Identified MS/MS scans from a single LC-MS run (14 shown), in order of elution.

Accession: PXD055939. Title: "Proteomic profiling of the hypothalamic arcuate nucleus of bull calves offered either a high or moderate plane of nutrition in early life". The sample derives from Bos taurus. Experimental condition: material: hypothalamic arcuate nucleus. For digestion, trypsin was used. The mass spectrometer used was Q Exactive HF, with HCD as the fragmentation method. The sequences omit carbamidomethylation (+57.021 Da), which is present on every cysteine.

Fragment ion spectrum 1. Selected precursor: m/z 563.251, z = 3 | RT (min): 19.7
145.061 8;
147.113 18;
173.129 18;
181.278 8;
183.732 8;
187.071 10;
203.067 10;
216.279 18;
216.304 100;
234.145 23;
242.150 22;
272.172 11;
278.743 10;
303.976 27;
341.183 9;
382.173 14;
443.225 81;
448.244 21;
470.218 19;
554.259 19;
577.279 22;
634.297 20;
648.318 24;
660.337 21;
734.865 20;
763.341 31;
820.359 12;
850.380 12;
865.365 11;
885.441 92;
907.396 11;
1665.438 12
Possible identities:
* EGSLHQEGSDAEDVSK (prob. 0.99)
Chemical formula: C67H106N20O31
Assigned peaks: 147.113 y1 +K, 234.145 y2 +S, 448.244 y4 +DV, 577.279 y5 +E, 648.318 y6 +A, 763.341 y7 +D, 382.173 y7²⁺, 850.380 y8 +S, 907.396 y9 +G, 187.071 b2 +EG, 634.297 b6-H2O, 820.359 b8-H2O

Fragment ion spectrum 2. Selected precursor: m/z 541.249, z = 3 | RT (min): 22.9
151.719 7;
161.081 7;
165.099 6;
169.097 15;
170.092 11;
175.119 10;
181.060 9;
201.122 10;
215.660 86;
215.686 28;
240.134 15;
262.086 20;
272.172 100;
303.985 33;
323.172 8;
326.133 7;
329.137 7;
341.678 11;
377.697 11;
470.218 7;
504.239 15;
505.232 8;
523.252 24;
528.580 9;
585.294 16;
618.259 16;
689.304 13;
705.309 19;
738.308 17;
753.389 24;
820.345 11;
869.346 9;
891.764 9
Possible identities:
* LGREEPAMSM[+15.9949]DANGK (prob. 0.85)
* another sequence or form (prob. 0.15)
Chemical formula: C64H108N20O25S2
Assigned peaks: 504.239 y5, 738.308 y7 +SM[+15.9949], 869.346 y8 +M, 585.294 b5, 341.678 b6²⁺ +P, 753.389 b7 +A

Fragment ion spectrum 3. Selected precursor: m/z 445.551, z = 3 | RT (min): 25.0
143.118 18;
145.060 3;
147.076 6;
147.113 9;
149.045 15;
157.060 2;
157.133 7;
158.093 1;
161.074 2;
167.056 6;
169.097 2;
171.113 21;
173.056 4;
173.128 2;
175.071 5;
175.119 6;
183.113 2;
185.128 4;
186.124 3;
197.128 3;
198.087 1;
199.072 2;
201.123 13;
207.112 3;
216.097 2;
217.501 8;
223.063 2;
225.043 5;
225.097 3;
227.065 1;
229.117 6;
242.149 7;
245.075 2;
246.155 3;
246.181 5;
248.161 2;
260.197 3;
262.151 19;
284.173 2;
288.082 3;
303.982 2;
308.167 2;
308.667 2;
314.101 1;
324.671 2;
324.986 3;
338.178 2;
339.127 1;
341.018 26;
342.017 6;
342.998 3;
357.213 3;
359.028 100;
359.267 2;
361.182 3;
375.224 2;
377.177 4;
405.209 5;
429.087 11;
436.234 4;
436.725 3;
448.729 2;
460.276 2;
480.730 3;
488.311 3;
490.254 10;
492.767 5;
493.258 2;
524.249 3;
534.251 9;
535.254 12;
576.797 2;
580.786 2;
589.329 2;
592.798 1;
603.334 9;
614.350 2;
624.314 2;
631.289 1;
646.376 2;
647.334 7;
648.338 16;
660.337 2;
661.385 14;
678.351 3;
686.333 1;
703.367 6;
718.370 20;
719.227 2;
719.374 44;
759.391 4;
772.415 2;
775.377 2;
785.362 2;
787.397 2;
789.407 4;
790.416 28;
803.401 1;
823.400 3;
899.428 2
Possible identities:
* SSLSHSM[+15.9949]VIDSR (prob. 0.90)
Chemical formula: C53H91N17O21S
Assigned peaks: 175.119 y1 +R, 262.151 y2 +S, 377.177 y3 +D, 490.254 y4 +I, 589.329 y5 +V, 823.400 y7 +SM[+15.9949], 480.730 y8²⁺ +H, 524.249 y9²⁺ +S, 580.786 y10²⁺ +L, 624.314 y11²⁺ +S, 175.071 b2 +SS, 158.093 y1-NH3, 448.729 y8-CH4SO²⁺, 157.060 b2-H2O, 147.076 a2

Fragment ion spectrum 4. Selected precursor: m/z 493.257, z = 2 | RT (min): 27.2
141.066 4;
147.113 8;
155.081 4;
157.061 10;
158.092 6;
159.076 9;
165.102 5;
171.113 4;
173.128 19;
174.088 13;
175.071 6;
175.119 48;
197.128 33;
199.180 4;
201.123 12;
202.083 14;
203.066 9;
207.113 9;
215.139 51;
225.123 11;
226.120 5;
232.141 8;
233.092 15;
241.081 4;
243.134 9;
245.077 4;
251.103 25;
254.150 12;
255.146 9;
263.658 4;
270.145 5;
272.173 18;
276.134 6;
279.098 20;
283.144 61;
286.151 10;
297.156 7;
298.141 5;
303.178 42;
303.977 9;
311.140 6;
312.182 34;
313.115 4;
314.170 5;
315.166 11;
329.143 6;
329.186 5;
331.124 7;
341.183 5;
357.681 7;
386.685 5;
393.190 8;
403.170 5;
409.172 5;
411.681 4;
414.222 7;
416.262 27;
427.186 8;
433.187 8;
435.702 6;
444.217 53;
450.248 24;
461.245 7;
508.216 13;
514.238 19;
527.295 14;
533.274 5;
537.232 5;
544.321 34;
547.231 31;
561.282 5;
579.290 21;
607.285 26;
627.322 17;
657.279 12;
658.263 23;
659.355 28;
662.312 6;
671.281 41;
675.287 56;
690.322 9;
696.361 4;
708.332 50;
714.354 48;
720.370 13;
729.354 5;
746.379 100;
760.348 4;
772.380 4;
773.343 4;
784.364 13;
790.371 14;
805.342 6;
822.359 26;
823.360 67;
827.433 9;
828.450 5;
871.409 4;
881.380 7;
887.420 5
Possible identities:
* ASLSLSDHR (prob. 0.90)
Chemical formula: C40H68N14O15
Assigned peaks: 175.119 y1 +R, 312.182 y2 +H, 514.238 y4 +SD, 627.322 y5 +L, 714.354 y6 +S, 357.681 y6²⁺, 827.433 y7 +L, 414.222 y7²⁺, 159.076 b2 +AS, 158.092 y1-NH3, 141.066 b2-H2O, 254.150 b3-H2O, 341.183 b4-H2O
Probably mixed in: NSLYDM[+15.9949]AR/2 at m/z 493.22, with 202.083 b2, 315.166 b3, 393.190 y3, 508.216 y4, 671.281 y5, 784.364 y6

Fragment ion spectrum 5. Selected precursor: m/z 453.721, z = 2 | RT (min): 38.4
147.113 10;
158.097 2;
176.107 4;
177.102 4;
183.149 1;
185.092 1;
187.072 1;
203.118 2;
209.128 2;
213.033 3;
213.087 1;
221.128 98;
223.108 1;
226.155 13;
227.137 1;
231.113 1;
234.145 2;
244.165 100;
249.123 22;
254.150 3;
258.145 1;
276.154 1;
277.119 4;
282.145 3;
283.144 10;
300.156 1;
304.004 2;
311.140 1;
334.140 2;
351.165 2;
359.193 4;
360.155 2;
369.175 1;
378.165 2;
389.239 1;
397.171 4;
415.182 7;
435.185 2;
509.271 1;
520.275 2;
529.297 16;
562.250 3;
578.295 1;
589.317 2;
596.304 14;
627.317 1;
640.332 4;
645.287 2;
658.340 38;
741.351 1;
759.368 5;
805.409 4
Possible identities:
* FYSGTGFK (prob. 0.90)
Chemical formula: C44H59N9O12
Assigned peaks: 147.113 y1 +K, 509.271 y5, 596.304 y6 +S, 759.368 y7 +Y, 311.140 b2 +FY, 578.295 y6-H2O, 741.351 y7-H2O, 283.144 a2

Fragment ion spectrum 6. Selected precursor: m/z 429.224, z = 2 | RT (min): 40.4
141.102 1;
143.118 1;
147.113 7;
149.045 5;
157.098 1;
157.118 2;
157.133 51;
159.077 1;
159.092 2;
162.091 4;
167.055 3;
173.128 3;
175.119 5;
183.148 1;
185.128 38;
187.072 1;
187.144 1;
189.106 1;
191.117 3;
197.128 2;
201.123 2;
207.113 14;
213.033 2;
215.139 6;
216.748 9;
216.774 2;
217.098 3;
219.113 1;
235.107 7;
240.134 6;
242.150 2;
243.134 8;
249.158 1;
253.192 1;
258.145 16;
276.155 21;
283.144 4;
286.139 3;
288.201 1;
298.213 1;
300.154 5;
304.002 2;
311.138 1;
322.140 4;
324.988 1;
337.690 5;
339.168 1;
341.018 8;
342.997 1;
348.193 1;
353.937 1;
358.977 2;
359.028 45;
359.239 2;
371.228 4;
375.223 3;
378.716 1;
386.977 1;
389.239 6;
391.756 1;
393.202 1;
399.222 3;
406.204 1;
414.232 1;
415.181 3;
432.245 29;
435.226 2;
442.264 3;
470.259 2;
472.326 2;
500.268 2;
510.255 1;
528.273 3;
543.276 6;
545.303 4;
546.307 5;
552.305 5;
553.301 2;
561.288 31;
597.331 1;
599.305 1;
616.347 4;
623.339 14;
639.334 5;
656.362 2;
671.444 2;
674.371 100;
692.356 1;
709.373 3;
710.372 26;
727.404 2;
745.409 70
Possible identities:
* FSAYLEK (prob. 0.98)
Chemical formula: C41H60N8O12
Assigned peaks: 147.113 y1 +K, 276.155 y2 +E, 389.239 y3 +L, 552.305 y4 +Y, 623.339 y5 +A, 710.372 y6 +S, 235.107 b2 +FS, 258.145 y2-H2O, 371.228 y3-H2O, 692.356 y6-H2O, 217.098 b2-H2O, 207.113 a2

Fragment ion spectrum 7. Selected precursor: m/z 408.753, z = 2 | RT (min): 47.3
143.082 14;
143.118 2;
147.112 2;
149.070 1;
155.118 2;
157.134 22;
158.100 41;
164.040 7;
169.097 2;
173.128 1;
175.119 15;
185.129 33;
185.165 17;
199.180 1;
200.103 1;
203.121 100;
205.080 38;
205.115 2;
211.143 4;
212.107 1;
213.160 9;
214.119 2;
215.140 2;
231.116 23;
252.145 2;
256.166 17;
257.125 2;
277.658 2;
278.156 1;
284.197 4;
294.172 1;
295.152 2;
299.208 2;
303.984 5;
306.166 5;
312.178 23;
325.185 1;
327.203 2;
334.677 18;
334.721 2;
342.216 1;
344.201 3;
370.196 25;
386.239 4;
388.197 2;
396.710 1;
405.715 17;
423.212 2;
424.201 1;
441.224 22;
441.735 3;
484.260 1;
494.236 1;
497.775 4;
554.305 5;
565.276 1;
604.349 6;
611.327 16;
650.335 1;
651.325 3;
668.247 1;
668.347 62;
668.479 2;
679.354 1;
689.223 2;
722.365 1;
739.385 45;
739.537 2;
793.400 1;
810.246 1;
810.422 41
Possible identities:
* LVFAPAAK (prob. 0.85)
* another sequence or form (prob. 0.15)
Chemical formula: C40H65N9O9
Assigned peaks: 147.112 y1 +K, 386.239 y4 +PAA, 604.349 y6 +FA, 213.160 b2 +LV, 342.216 b3-H2O, 185.165 a2
Probably mixed in: MVLAAAGGLEHR/3 at m/z 408.89, with 175.119 y1, 231.116 b2, 312.178 y2, 344.201 b3, 554.305 y4, 611.327 y5, 668.347 y6, 739.385 y7, 810.422 y8

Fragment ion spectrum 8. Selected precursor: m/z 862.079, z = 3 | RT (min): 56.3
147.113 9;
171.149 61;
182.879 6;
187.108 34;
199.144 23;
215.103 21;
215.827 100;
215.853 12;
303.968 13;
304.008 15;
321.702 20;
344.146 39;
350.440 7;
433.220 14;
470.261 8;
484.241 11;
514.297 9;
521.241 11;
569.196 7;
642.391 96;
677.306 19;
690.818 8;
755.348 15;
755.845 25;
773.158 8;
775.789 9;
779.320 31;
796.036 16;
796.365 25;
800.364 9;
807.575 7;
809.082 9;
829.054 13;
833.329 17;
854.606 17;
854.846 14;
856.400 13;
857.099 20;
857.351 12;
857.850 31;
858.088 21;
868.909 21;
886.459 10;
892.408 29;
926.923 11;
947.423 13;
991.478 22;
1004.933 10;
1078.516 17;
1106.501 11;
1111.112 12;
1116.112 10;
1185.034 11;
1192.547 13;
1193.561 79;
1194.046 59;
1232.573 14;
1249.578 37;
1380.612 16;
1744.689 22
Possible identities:
* VVSSNFVDHGPDDESLEDPRLEK (prob. 0.90)
Chemical formula: C110H170N30O42
Assigned peaks: 147.113 y1 +K, 642.391 y5, 321.702 y5²⁺, 886.459 y7 +ED, 800.364 y14²⁺, 868.909 y15²⁺ +H, 1106.501 y19²⁺, 1193.561 y21²⁺ +SS, 796.036 y21³⁺, 829.054 y22³⁺ +V, 199.144 b2 +VV, 1185.034 y21-NH3²⁺, 484.241 b9-H2O²⁺, 171.149 a2, 856.400 prec-NH3³⁺, 796.365 y21³⁺ 13C
Probably mixed in: DVEMGNSVIEENEMK/2 at m/z 862.38, with 215.103 b2, 344.146 b3, 521.241 y4, 779.320 y6, 892.408 y7, 991.478 y8, 1078.516 y9, 1192.547 y10, 1249.578 y11, 1380.612 y12

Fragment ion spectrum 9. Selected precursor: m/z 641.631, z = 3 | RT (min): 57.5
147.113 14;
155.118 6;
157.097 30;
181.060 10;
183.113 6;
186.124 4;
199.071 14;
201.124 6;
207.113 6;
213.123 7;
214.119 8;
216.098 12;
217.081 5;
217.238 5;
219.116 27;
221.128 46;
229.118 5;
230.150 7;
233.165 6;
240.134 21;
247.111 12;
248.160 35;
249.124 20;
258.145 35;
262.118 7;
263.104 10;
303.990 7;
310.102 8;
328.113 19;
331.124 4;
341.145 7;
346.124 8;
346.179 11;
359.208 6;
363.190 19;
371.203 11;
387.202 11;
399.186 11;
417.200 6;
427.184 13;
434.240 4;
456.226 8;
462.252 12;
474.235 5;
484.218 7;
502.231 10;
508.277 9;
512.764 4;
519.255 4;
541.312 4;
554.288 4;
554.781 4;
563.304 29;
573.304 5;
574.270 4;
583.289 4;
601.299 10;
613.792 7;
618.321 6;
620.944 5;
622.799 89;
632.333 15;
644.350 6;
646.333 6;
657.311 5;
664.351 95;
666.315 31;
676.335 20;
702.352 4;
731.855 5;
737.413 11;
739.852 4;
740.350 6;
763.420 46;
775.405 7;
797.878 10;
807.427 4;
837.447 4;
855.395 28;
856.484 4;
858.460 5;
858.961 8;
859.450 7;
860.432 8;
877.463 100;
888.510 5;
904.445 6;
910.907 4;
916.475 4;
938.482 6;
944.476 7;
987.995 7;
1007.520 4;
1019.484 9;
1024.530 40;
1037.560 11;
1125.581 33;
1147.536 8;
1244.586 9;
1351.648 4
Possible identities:
* ESEVFSPGADESFAVSHK (prob. 0.99)
Chemical formula: C84H123N21O31
Assigned peaks: 147.113 y1 +K, 371.203 y3 +SH, 541.312 y5 +AV, 775.405 y7 +SF, 904.445 y8 +E, 1019.484 y9 +D, 1147.536 y11 +GA, 574.270 y11²⁺, 1244.586 y12 +P, 622.799 y12²⁺, 666.315 y13²⁺ +S, 739.852 y14²⁺ +F, 217.081 b2 +ES, 346.124 b3 +E, 613.792 y12-H2O²⁺, 657.311 y13-H2O²⁺, 199.071 b2-H2O, 328.113 b3-H2O, 427.184 b4-H2O, 240.134 internal AVS-H2O, 258.145 internal AVS, 341.145 internal PGAD, 740.350 y14²⁺ 13C

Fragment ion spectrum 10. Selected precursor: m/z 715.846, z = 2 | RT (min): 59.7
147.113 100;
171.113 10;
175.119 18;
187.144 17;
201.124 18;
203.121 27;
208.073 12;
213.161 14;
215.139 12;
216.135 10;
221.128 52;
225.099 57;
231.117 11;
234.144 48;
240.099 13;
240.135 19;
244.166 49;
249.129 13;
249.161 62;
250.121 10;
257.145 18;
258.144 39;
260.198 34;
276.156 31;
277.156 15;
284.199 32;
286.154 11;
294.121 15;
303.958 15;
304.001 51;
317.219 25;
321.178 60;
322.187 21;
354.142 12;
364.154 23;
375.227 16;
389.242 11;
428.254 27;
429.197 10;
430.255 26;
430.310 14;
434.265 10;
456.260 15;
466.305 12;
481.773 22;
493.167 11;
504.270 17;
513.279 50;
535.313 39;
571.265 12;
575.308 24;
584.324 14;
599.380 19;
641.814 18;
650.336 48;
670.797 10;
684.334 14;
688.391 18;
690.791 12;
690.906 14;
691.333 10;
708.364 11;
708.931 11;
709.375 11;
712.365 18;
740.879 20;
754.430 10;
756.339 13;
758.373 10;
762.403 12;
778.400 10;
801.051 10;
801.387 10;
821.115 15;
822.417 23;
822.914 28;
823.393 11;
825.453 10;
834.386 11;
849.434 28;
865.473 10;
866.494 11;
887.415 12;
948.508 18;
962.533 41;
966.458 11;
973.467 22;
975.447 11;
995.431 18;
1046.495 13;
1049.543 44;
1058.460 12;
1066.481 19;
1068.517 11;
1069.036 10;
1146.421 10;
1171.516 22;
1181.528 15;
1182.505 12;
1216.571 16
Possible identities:
* [+42.0106]-SM[+15.9949]TDLLHAEDIK (prob. 0.90)
Chemical formula: C60H99N15O23S
Assigned peaks: 147.113 y1 +K, 260.198 y2 +I, 375.227 y3 +D, 504.270 y4 +E, 575.308 y5 +A, 712.365 y6 +H, 825.453 y7 +L, 493.167 b4

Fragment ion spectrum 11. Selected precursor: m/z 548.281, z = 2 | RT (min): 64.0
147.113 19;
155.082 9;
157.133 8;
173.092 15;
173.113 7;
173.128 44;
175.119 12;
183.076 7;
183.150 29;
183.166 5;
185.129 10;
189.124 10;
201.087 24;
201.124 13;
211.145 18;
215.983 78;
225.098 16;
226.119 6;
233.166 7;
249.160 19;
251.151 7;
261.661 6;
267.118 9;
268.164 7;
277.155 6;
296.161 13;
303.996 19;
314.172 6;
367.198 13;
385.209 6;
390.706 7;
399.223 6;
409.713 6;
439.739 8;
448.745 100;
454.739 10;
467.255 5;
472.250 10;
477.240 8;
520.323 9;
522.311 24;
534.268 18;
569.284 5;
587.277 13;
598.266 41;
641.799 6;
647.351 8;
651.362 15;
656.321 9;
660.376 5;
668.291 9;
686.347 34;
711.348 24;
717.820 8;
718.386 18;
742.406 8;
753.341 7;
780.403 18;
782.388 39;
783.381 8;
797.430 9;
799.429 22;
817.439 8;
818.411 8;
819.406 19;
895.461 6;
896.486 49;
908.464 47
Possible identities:
* EAIAIFM[+15.9949]ER (prob. 0.99)
Chemical formula: C48H78N12O15S
Assigned peaks: 175.119 y1 +R, 598.266 y4 +FM[+15.9949]E, 711.348 y5 +I, 782.388 y6 +A, 201.087 b2 +EA, 314.172 b3 +I, 385.209 b4 +A, 534.268 y4-CH4SO, 647.351 y5-CH4SO, 718.386 y6-CH4SO, 183.076 b2-H2O, 296.161 b3-H2O, 367.198 b4-H2O, 173.092 a2

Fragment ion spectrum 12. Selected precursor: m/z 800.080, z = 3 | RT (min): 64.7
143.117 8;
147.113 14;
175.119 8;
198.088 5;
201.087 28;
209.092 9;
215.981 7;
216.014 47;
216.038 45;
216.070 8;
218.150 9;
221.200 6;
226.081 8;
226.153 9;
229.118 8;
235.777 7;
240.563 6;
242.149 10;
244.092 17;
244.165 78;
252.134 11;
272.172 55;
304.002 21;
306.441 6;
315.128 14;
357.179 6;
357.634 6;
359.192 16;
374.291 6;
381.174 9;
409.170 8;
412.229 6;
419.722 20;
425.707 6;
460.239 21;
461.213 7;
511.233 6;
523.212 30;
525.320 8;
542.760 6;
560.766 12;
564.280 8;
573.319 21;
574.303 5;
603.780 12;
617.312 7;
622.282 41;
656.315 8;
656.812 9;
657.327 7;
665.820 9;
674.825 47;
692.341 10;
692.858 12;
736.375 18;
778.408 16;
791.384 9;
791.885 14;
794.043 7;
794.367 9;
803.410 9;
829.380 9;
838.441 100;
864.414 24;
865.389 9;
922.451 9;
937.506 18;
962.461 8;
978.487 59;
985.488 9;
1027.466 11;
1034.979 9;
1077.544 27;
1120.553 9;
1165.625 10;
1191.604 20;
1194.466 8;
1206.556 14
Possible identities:
* AGGM[+15.9949]ATTGKETVLDIVPTDIHQK (prob. 0.90)
Chemical formula: C102H172N28O36S
Assigned peaks: 147.113 y1 +K, 412.229 y3 +HQ, 525.320 y4 +I, 838.441 y7 +PTD, 419.722 y7²⁺, 937.506 y8 +V, 1165.625 y10 +DI, 791.384 b9, 511.233 b11²⁺ +ET, 560.766 b12²⁺ +V, 617.312 b13²⁺ +L, 674.825 b14²⁺ +D, 574.303 y10-H2O²⁺, 665.820 b14-H2O²⁺, 985.488 b20-NH3²⁺, 359.192 internal KET, 564.280 internal PTDIH

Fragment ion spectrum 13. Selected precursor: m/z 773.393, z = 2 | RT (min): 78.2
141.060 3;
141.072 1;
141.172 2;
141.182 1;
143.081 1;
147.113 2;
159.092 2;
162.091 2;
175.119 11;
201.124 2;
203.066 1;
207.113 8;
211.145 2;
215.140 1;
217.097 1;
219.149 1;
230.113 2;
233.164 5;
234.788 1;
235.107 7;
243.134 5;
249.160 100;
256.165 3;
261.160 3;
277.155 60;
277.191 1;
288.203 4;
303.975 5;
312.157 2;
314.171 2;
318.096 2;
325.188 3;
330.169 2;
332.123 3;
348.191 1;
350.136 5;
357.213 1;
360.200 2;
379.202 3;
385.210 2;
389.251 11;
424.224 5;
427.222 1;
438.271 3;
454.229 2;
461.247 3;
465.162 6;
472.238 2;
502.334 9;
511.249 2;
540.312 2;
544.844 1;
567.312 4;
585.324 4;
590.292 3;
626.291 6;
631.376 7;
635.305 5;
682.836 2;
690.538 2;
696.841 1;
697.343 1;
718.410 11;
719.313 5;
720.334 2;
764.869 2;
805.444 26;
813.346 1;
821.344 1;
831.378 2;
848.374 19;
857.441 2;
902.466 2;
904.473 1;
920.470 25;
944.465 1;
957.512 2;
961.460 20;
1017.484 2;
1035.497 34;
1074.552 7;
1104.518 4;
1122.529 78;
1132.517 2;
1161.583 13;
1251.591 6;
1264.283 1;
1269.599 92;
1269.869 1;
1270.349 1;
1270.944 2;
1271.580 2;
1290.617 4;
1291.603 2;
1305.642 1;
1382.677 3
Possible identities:
* AALESLIEEETGQR (prob. 0.90)
Chemical formula: C64H108N18O26
Assigned peaks: 175.119 y1 +R, 360.200 y3 +GQ, 461.247 y4 +T, 590.292 y5 +E, 848.374 y7 +EE, 961.460 y8 +I, 1074.552 y9 +L, 1161.583 y10 +S, 1290.617 y11 +E, 143.081 b2 +AA, 256.165 b3 +L, 385.210 b4 +E, 472.238 b5 +S, 585.324 b6 +L, 454.229 b5-H2O, 567.312 b6-H2O, 357.213 a4
Probably mixed in: YLFSDDSSELTIR/2 at m/z 773.38, with 277.155 b2, 288.203 y2, 389.251 y3, 424.224 b3, 502.334 y4, 631.376 y5, 718.410 y6, 805.444 y7, 920.470 y8, 1035.497 y9, 1122.529 y10, 1269.599 y11, 1382.677 y12

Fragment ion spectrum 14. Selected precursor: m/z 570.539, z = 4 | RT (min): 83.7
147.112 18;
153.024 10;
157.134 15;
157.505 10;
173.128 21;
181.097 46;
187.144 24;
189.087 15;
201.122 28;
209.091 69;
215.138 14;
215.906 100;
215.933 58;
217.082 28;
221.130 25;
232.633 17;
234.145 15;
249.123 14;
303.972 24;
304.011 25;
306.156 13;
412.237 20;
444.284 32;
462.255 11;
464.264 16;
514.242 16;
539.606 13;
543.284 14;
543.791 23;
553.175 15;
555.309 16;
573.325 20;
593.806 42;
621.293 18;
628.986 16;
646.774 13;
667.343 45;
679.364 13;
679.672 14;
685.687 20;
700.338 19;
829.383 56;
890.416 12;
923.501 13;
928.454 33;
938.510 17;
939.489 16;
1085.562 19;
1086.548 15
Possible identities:
* EPPAHSVEVFTFDLHEPLSK (prob. 0.99)
Chemical formula: C105H155N25O32
Assigned peaks: 147.112 y1 +K, 234.145 y2 +S, 444.284 y4 +PL, 573.325 y5 +E, 412.237 y7²⁺ +LH, 1085.562 y9 +FD, 543.284 y9²⁺, 593.806 y10²⁺ +T, 667.343 y11²⁺ +F, 628.986 y16³⁺, 555.309 y5-H2O, 209.091 b2-H2O, 514.242 b5-H2O, 700.338 b7-H2O, 829.383 b8-H2O, 928.454 b9-H2O, 173.128 internal LS-CO, 201.122 internal LS, 221.130 internal FT-CO, 249.123 internal FT, 306.156 internal PAH